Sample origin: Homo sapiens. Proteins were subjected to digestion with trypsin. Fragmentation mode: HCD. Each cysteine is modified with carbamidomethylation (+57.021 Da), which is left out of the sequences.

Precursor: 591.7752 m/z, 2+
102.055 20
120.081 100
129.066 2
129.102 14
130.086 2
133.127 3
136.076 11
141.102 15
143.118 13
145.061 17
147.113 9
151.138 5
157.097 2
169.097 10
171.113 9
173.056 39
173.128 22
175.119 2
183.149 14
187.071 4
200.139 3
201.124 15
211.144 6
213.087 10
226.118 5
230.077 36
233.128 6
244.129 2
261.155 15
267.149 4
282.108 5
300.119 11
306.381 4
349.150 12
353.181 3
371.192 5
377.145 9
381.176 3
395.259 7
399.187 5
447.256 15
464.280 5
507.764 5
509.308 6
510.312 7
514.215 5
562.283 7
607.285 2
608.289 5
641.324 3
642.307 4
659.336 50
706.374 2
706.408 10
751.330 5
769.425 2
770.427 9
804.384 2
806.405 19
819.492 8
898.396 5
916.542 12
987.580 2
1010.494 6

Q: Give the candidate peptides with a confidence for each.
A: [Carbamyl]-Q[Deamidated]GFFPDSVNK
How sure: confident, 99%

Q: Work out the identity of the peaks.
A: 120.081 imm. F, 129.102 y1-H2O, 130.086 y1-NH3, 145.061 a1, 147.113 y1, 173.056 b1, 213.087 int. PD, 230.077 b2, 244.129 y2-NH3, 261.155 y2, 282.108 int. PDS-H2O, 300.119 int. PDS, 349.150 a3, 377.145 b3, 399.187 int. PDSV, 447.256 y4, 562.283 y5, 641.324 y6-H2O, 642.307 y6-NH3, 659.336 y6, 806.405 y7, 1010.494 y9

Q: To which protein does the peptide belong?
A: Apolipoprotein B-100 (APOB, P04114), residues 708 to 717.

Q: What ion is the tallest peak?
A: At m/z 120.081 the ion is imm. F, which denotes the immonium ion of phenylalanine.

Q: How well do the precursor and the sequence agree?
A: The expected m/z is 591.7749, making the error +0.5 ppm.